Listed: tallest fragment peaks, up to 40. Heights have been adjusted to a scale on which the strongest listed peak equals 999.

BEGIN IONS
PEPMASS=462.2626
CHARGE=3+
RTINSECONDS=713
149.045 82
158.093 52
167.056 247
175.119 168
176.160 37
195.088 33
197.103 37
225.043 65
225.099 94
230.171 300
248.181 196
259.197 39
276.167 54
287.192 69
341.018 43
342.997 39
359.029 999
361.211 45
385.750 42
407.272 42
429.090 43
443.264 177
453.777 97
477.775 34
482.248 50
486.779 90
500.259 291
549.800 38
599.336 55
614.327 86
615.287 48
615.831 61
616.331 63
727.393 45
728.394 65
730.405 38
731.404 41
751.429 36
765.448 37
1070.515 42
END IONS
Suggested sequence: [TMT6plex]-GS[Dehydrated]GK[TMT6plex]DSHTR, probability 85%
Modified residues: a TMT 6/10/11-plex tag on the N-terminus, dehydration on S2 and a TMT 6/10/11-plex tag on K4 | Elemental formula: C52[13C]8H99N17[15N]2O18 | Calculated mass: 1383.7625 Da | Mass error: +2.5 ppm | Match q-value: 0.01 | From protein: Myelin basic protein (Mbp, P04370) | Protein's organism: Mus musculus | Observed mass: 1383.766 Da | Residues the ladder does not order: S2-K4
Interpreted peaks: intact tag 230.171, y4 500.259, b5 2+ 443.264, y1 175.119, b6 2+ 486.779, b1 287.192, int. S[Dehydrated]GK[TMT6plex]D 599.336, y2 276.167, y1-NH3 158.093, y4-H2O 482.248, y5 615.287, b4 2+ 385.750, a1 259.197, y8 2+ 549.800, b6-H2O 2+ 477.775

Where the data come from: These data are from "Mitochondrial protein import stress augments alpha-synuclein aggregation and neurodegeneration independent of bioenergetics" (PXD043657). The sample originates from Mus musculus. Sample conditions: material: spinal cord, Triton X-100 insoluble fraction; extract: 0.5% Triton X-100 insoluble fraction. The proteins had been digested by trypsin. Data were collected on Orbitrap Fusion Lumos.